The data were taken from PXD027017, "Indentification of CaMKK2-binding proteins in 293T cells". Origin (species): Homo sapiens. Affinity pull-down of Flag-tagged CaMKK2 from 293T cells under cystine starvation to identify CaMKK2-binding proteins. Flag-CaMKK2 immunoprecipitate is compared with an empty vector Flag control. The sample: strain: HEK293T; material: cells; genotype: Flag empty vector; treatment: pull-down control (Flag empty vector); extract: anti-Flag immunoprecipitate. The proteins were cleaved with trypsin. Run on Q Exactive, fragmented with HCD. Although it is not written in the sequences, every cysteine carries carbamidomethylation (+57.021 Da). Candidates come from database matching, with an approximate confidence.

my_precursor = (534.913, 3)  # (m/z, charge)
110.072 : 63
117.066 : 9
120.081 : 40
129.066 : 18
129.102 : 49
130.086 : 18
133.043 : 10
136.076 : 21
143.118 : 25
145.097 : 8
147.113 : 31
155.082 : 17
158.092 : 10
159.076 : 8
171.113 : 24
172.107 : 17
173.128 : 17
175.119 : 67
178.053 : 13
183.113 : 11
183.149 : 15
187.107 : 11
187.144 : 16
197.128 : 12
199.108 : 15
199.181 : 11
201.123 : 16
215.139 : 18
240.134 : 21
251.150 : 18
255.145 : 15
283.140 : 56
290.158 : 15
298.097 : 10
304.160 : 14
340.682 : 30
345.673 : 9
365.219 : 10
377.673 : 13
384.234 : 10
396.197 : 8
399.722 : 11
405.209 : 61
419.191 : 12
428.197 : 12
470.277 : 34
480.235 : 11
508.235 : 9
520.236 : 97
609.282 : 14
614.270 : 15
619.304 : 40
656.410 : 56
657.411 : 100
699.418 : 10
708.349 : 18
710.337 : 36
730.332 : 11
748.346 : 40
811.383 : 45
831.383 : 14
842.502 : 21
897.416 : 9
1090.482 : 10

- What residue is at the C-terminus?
  The residue is arginine (R).

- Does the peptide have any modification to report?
  Yes: oxidation on M7.

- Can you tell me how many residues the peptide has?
  13 amino acid residues.

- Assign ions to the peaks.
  [(175.119, "y1"), (304.160, "y2"), (405.209, "y3"), (520.236, "y4"), (619.304, "y5"), (748.346, "y6"), (199.108, "b2"), (609.282, "b5"), (708.349, "b6"), (428.197, "b7²⁺"), (158.092, "y1-NH3"), (730.332, "y6-H2O"), (831.383, "y7-CH4SO"), (1090.482, "y9-CH4SO"), (345.673, "b6-H2O²⁺"), (419.191, "b7-H2O²⁺"), (171.113, "a2"), (508.235, "internal PLHC"), (110.072, "imm(H)"), (133.043, "imm(C(cam))")]

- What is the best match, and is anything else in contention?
  TPLHCVM(+15.99)EVDTER
Posterior probability: 99%

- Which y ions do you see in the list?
  y1, y2, y3, y4, y5 and y6.

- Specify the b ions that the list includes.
  b2, b5, b6 and b7.